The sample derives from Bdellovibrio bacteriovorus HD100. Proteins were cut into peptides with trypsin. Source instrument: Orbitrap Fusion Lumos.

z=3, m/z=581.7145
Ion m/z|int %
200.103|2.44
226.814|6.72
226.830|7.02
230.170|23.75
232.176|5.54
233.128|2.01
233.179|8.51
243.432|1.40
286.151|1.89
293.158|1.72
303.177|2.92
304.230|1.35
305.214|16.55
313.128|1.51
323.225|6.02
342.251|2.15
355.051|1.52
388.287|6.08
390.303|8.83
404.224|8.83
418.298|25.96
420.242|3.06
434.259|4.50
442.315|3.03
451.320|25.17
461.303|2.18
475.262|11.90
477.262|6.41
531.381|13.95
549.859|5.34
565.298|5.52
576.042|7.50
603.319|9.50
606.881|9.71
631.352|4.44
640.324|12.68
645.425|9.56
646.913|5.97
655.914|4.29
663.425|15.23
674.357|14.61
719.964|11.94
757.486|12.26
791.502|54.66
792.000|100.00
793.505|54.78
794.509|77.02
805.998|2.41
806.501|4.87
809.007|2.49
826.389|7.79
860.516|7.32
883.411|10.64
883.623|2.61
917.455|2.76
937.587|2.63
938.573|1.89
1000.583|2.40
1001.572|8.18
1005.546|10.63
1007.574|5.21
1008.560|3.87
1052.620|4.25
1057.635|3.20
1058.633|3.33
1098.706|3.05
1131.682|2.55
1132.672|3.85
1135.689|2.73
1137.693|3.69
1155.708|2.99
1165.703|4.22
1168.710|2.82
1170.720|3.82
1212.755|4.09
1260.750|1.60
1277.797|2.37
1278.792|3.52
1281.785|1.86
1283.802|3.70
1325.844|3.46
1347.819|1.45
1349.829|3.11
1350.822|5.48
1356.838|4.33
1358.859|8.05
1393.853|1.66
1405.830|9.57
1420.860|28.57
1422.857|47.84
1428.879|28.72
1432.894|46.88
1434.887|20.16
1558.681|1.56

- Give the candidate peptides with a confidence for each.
  [+304.2071]-LLNSQK[+304.2071]K[+304.2071], 95%

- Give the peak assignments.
  451.320 (y1); 883.623 (y2); 442.315 (y2^2); 1098.706 (y4); 549.859 (y4^2); 1212.755 (y5); 606.881 (y5^2); 1325.844 (y6); 663.425 (y6^2); 418.298 (b1); 531.381 (b2); 645.425 (b3); 860.516 (b5); 646.913 (b6^2); 390.303 (a1); 576.042 (parent-NH3^3); 305.214 (tag ion)

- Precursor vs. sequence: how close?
  The error is -1.1 ppm, given a calculated m/z of 581.7151.